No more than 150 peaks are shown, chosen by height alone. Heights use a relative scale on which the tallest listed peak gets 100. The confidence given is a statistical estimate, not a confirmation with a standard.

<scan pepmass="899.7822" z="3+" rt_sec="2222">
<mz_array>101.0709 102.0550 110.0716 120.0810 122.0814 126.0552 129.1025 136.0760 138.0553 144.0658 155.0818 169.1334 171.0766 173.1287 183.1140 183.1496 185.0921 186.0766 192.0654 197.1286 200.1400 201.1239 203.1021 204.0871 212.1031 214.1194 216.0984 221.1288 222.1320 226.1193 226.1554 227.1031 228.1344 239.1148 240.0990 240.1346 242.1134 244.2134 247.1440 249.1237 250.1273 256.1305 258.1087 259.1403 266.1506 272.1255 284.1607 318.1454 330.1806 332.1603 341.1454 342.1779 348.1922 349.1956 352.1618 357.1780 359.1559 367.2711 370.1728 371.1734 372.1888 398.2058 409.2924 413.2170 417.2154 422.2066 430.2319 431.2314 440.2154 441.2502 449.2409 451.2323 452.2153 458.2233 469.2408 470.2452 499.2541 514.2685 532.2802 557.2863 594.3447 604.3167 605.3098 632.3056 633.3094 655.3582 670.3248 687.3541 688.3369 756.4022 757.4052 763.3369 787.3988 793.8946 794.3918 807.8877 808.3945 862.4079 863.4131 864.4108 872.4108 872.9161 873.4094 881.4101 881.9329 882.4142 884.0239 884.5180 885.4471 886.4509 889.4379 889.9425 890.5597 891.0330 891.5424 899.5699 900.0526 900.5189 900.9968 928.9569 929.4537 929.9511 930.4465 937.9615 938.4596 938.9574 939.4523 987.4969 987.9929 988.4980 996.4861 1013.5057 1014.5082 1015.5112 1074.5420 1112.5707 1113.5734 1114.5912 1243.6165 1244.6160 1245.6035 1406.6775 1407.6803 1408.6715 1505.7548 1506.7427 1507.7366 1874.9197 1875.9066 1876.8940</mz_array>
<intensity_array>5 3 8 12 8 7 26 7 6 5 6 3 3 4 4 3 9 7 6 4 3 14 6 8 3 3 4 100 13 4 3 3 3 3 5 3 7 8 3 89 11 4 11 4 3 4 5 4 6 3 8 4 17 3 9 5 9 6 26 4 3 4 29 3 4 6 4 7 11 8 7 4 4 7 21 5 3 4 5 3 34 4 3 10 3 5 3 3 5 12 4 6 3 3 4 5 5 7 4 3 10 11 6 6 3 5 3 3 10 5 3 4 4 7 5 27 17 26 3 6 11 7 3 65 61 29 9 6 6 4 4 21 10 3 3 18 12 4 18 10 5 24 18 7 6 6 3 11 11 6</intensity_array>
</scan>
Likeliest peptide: TFVTTSSVPGSQVYMVQETRTHEI
Confidence in the match: firm
Runners-up: none in contention
Molecular formula: C117H185N31O40S
Calculated mass: 2696.3116 Da
Precursor mass error: +4.9 ppm
Explained intensity: 65%
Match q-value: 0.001
Protein match: Paramyosin, long form (LOC103508718, A0A3Q0IRX6)
Residues: 1326-1349
Taxon: Diaphorina citri
Measured neutral mass: 2696.325 Da
Assigned peaks: 101.0709 immonium Q | 102.0550 immonium E | 110.0716 immonium H | 120.0810 immonium F | 136.0760 immonium Y | 155.0818 internal-PG | 169.1334 internal-VP-CO | 173.1287 internal-VT-CO | 183.1140 internal-VT-H2O | 185.0921 internal-TT-H2O | 197.1286 internal-VP | 200.1400 internal-QV-CO | 201.1239 internal-VT | 203.1021 internal-TT | 216.0984 internal-SQ | 221.1288 a_2 | 222.1320 a_2 13C | 228.1344 internal-QV | 239.1148 internal-TH | 240.0990 internal-QE-H2O | 242.1134 internal-PGS | 247.1440 internal-FV | 249.1237 b_2 | 250.1273 b_2 13C | 258.1087 internal-QE | 266.1506 internal-SVP-H2O | 284.1607 internal-SVP | 330.1806 b_3-H2O | 341.1454 internal-QET-H2O | 348.1922 b_3 | 349.1956 b_3 13C | 357.1780 internal-VQE | 359.1559 internal-QET | 370.1728 internal-PGSQ | 371.1734 internal-PGSQ 13C | 372.1888 internal-GSQV | 398.2058 y_3 | 431.2314 b_4-H2O | 449.2409 b_4 | 458.2233 internal-VQET | 469.2408 internal-PGSQV | 470.2452 internal-PGSQV 13C | 499.2541 y_4 | 532.2802 b_5-H2O | 632.3056 internal-PGSQVY | 633.3094 internal-PGSQVY 13C | 655.3582 y_5 | 756.4022 y_6 | 757.4052 y_6 13C | 885.4471 y_7 | 886.4509 y_7 13C | 889.4379 y_15++ | 889.9425 y_15++ 13C | 928.9569 y_16-H2O++ | 929.4537 y_16-NH3++ | 929.9511 y_16-NH3++ 13C | 930.4465 y_16-NH3++ 13C2 | 937.9615 y_16++ | 938.4596 y_16++ 13C | 938.9574 y_16++ 13C2 | 939.4523 y_16++ 13C3 | 987.4969 y_17++ | 987.9929 y_17++ 13C | 988.4980 y_17++ 13C2 | 996.4861 y_8-NH3 | 1013.5057 y_8 | 1014.5082 y_8 13C | 1015.5112 y_8 13C2 | 1074.5420 y_19++ | 1112.5707 y_9 | 1113.5734 y_9 13C | 1243.6165 y_10 | 1244.6160 y_10 13C | 1406.6775 y_11 | 1407.6803 y_11 13C | 1408.6715 y_11 13C2 | 1505.7548 y_12 | 1874.9197 y_16

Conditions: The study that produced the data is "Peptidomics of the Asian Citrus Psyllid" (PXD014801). In terms of species, the sample is from Diaphorina citri. Prep note: protease digestion skipped. Measurements were performed with Orbitrap Fusion Lumos as the instrument.